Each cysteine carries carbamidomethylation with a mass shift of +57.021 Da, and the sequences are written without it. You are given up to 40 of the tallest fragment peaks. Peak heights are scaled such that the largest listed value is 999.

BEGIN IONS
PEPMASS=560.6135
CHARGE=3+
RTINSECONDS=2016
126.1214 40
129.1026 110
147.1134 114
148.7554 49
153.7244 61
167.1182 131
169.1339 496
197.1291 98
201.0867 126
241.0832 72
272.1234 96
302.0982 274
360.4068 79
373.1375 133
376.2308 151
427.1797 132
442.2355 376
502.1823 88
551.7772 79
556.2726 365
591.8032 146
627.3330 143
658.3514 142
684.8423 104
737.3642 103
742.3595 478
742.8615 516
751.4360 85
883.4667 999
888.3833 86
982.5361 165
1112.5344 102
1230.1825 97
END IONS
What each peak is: y_1-18 = 129.1026; y_1 = 147.1134; a_2 = 169.1339; b_2 = 197.1291; AE internal = 201.0867; AAE internal = 272.1234; DDA internal = 302.0982; DDAA internal = 373.1375; b_4 = 427.1797; y_7^2 = 442.2355; y_10^2 = 591.8032; y_11^2 = 627.3330; y_5 = 658.3514; y_12^2 = 684.8423; PQREPE internal = 737.3642; y_13^2 = 742.3595; y_13^2+i = 742.8615; y_7 = 883.4667; y_8 = 982.5361
First choice: PVDDAAEVPQREPEK, confident
Elemental formula: C71H114N20O27 | Bonds covered: 8 of 14 | From protein: Protein OS-9 (OS9, Q13438) | Position in protein: 388-402 | Protein's organism: Homo sapiens | Residues the ladder does not order: P1-V2, A6-E7, P9-Q10, R11-E14

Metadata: The sample was taken from Homo sapiens. The experiment used HCD for fragmentation.